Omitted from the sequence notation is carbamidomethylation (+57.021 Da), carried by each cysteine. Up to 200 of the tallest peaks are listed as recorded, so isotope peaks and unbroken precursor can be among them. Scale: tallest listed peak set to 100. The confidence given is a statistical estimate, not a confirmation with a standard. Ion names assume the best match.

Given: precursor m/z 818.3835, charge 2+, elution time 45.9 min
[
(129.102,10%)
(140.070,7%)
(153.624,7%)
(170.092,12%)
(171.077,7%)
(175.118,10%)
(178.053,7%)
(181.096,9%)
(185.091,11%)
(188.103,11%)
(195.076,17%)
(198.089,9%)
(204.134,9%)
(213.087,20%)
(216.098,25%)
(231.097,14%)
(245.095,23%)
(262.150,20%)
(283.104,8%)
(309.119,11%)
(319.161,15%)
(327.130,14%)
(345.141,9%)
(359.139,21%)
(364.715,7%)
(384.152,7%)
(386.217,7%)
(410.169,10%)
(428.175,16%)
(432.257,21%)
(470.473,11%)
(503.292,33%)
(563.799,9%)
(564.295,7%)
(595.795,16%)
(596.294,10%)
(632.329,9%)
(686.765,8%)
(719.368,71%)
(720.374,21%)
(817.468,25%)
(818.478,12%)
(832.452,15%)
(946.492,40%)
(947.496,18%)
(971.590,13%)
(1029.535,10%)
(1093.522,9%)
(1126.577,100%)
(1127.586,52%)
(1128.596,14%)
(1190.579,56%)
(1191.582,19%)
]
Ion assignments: 175.12 y1, 188.10 int TN-CO, 198.09 int TN-H2O, 213.09 b2-H2O, 216.10 int TN, 231.10 b2, 245.10 int PM(+15.99), 262.15 y2, 327.13 b3-H2O, 345.14 b3, 359.14 int PM(+15.99)N, 428.18 b4-H2O, 432.26 y4, 503.29 y5, 563.80 y11-CH4SO++, 595.80 y11++, 596.29 y11++ isotope, 632.33 y6, 719.37 y7, 720.37 y7 isotope, 832.45 y8, 946.49 y9, 947.50 y9 isotope, 1029.54 y10-CH4SO, 1093.52 y10, 1126.58 y11-CH4SO, 1127.59 y11-CH4SO isotope, 1128.60 y11-CH4SO 2nd isotope, 1190.58 y11, 1191.58 y11 isotope
Possible identities: {"ETNTPM(+15.99)NISEAGISR": "99%"}
Mods: oxidation on M6; Formula: C65H110N20O27S; Theoretical neutral mass: 1634.7570 Da; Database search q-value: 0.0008; Neutral mass: 1634.752 Da; Stretches of unproven order: E1-T2, G12-I13

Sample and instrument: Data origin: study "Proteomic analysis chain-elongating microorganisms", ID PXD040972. Conditions of this sample: organism: Clostridium kluyveri-dominated enrichment culture; material: cell pellet; medium: mineral medium. Protease: trypsin. Acquisition details: instrument Q Exactive, fragmentation HCD.